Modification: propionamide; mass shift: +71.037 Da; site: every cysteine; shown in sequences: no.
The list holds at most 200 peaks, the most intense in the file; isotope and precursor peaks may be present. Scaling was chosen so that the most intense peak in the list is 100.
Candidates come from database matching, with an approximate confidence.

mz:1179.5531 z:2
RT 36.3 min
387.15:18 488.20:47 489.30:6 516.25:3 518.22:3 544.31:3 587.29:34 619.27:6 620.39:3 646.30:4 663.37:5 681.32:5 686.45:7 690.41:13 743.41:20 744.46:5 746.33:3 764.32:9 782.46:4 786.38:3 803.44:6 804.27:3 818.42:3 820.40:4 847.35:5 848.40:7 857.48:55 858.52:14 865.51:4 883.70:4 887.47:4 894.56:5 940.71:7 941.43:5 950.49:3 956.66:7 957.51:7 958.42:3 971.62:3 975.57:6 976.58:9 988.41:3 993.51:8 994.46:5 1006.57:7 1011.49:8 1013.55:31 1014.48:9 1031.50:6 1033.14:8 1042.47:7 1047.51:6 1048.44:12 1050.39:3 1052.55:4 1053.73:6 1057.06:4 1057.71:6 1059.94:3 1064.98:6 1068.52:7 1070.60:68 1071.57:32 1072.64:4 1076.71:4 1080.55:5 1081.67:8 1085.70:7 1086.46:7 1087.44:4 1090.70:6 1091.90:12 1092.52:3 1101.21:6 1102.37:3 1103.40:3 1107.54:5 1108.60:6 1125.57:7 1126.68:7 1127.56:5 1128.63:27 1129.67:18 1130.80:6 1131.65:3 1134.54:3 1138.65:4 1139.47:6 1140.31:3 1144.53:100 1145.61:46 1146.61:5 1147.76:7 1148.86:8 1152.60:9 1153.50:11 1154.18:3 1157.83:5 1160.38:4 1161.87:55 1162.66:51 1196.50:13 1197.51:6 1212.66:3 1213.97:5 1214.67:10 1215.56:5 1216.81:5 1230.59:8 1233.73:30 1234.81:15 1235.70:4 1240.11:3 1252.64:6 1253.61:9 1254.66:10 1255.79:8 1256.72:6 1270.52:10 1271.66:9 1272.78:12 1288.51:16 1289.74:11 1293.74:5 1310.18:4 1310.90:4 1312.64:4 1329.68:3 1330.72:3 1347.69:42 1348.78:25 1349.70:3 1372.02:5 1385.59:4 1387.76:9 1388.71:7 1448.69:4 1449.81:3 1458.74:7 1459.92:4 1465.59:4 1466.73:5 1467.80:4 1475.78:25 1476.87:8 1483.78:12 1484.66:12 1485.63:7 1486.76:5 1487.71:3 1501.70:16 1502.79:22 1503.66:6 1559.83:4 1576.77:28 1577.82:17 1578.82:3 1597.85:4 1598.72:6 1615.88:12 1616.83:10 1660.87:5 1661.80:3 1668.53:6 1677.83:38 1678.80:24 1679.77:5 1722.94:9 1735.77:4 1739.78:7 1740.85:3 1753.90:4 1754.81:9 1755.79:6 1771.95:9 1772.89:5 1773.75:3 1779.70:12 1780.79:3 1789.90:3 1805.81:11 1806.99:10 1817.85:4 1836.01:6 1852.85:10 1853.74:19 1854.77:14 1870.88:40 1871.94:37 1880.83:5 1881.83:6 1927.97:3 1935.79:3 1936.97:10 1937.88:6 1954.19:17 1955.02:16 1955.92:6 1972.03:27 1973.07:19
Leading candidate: TGSSGYQTTQNYGGVNGVVTPDR [high]
Mods: none
Chemical formula: C98H152N30O38
Theoretical neutral mass: 2357.0884 Da
Mass error: +1.4 ppm
Intensity explained: 45%
Bonds covered: 15 of 22
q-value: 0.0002
Assignments:
387.15,y3
488.20,y4
587.29,y5
686.45,y6
743.41,y7
857.48,y8
956.66,y9
1013.55,y10
1070.60,y11
1233.73,y12
1347.69,y13
1475.78,y14
1576.77,y15
1677.83,y16
1805.81,y17
681.32,b7
782.46,b8
1011.49,b10
1125.57,b11
1288.51,b12
1501.70,b15
1771.95,b18
1870.88,b19
1972.03,b20
1052.55,y11-18
1329.68,y13-18
1458.74,y14-17
663.37,b7-18
764.32,b8-18
993.51,b10-18
1107.54,b11-18
1270.52,b12-18
1385.59,b14-17
1484.66,b15-17
1598.72,b16-17
1754.81,b18-17
1852.85,b19-18
489.30,y4 isotope
744.46,y7 isotope
858.52,y8 isotope
1014.48,y10 isotope
1071.57,y11 isotope
1234.81,y12 isotope
1271.66,b12-18 isotope
1348.78,y13 isotope
1459.92,y14-17 isotope
1476.87,y14 isotope
1485.63,b15-17 isotope
1577.82,y15 isotope
1678.80,y16 isotope
1755.79,b18-17 isotope
1772.89,b18 isotope
1806.99,y17 isotope
1871.94,b19 isotope
1973.07,b20 isotope

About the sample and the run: Enzyme used for proteolysis: trypsin. Measured on LTQ Orbitrap Velos (CID). MS2 resolution: low (0.5 m/z tolerance).